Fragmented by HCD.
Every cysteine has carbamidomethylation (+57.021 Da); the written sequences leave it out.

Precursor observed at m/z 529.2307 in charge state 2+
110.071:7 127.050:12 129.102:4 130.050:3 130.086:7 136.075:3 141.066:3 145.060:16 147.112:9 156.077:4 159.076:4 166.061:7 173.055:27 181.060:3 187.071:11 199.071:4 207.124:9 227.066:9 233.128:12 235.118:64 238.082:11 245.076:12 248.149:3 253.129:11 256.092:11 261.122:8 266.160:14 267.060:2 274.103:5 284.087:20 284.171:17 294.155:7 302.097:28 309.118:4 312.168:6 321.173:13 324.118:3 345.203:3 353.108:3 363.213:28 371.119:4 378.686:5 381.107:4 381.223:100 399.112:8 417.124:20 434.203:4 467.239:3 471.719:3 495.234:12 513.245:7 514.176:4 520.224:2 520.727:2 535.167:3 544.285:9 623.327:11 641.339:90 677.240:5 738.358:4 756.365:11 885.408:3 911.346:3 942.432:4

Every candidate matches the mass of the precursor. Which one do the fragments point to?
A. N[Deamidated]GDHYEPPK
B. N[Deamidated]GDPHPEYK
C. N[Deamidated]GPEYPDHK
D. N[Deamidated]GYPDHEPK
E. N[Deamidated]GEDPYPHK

E.

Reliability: high
Fragment matches:
ion	m/z
y3	381.223
y5	641.339
int(PH)	235.118
y3-H2O	363.213
b3	302.097
b2	173.055
b3-H2O	284.087
b4	417.124
y2	284.171
a2	145.060
y2-H2O	266.160
y5^2	321.173
int(PY-CO)	233.128
int(PYPH)	495.234
int(ED)	245.076
int(GE)	187.071
y6	756.365
y1	147.112
int(ED-H2O)	227.066
int(PH-CO)	207.124
y4	544.285
int(PY)	261.122
b4-H2O	399.112
y1-NH3	130.086
imm(H)	110.071
a3	274.103
b6	677.240
y6^2	378.686
y8	942.432
y1-H2O	129.102
y7-H2O^2	434.203
int(GE-CO)	159.076
b5	514.176
y6-H2O	738.358
y8^2	471.719
b8	911.346
y7	885.408
imm(Y)	136.075
p-H2O^2 M+1	520.727
p-H2O^2	520.224